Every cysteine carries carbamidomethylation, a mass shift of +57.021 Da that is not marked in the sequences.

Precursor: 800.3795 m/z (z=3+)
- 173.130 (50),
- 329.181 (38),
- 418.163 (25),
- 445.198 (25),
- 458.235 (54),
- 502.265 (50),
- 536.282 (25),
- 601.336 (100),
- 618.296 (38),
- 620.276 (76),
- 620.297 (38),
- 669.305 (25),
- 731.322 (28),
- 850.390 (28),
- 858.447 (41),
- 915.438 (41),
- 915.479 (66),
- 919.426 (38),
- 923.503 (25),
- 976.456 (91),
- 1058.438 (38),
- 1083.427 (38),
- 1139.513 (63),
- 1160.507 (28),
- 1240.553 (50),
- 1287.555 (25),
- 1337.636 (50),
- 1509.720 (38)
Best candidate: (me2)-TLCVVQEGFPTYGGLEGGAMER (prob. 40%)
Marked peaks:
502.265 b4
601.336 b5
620.276 y6
669.305 y13++
731.322 y7-H2O
858.447 b7
919.426 y9
976.456 y10
1139.513 y11
1240.553 y12
1337.636 y13

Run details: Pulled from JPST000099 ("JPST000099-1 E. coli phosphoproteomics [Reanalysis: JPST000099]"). organism=Escherichia coli. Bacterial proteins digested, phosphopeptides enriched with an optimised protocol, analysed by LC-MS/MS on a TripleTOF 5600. Sample conditions: extract: phosphopeptide enrichment. Cleavage enzyme: trypsin. Tandem mass spectra were obtained on TripleTOF 5600.